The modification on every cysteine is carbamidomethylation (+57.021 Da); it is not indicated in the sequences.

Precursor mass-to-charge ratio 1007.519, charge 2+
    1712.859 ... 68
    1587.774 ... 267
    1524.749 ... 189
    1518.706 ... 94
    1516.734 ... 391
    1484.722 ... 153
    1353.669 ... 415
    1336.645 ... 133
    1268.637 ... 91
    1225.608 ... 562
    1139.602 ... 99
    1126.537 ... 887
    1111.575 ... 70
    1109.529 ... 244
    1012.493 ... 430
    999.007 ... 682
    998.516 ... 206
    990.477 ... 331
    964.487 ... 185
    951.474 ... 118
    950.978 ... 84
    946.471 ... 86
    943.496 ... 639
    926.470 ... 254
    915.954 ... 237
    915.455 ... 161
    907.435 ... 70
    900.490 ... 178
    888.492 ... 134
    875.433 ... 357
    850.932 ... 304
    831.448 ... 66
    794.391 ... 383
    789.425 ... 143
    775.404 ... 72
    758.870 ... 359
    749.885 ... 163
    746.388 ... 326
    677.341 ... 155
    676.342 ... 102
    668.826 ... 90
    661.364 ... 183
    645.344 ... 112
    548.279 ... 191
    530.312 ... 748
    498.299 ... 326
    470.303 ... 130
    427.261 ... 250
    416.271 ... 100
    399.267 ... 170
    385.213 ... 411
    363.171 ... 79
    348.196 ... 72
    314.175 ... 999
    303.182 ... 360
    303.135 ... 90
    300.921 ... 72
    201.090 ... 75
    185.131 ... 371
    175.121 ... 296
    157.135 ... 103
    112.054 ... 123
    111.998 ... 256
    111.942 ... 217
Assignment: LAEIAYQVNHETDNIGAR
Est. probability: 99%
Mods: none | Molecular formula: C86H136N26O30 | Calculated monoisotopic mass: 2012.9916 Da | Matched intensity: 77% | Cleavages seen: 16 of 17 | From protein: ATP-dependent protease ATPase subunit HslU (hslU, A0AAW9K418) | Protein positions: 404-421
Identified fragments:
mz,ion
157.135,a2
175.121,y1
185.131,b2
201.090,internal AE
303.182,y3
314.175,b3
348.196,internal IAY
363.171,internal AYQ
385.213,internal AEIA
399.267,a4
416.271,y4
427.261,b4
470.303,a5
498.299,b5
530.312,y5
645.344,y6
661.364,b6
668.826,y12-NH3^2+
676.342,b12-H2O^2+
677.341,y12^2+
746.388,y7
758.870,y13^2+
789.425,b7
794.391,y14^2+
850.932,y15^2+
875.433,y8
888.492,b8
915.455,y16^2+
915.954,y16^2+ isotope
950.978,y17^2+
951.474,y17^2+ isotope
998.516,precursor-H2O^2+
999.007,precursor-NH3^2+
1012.493,y9
1126.537,y10
1139.602,b10
1225.608,y11
1268.637,b11
1336.645,y12-NH3
1353.669,y12
1484.722,b13
1516.734,y13
1587.774,y14

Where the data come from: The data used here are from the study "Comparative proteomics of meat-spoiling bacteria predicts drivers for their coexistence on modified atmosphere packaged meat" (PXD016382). Experimental condition: material: bacterial cells; medium: meat simulation medium; time: exponential growth phase. The digest was prepared with trypsin. Spectra from Q Exactive HF-X, fragmentation method HCD.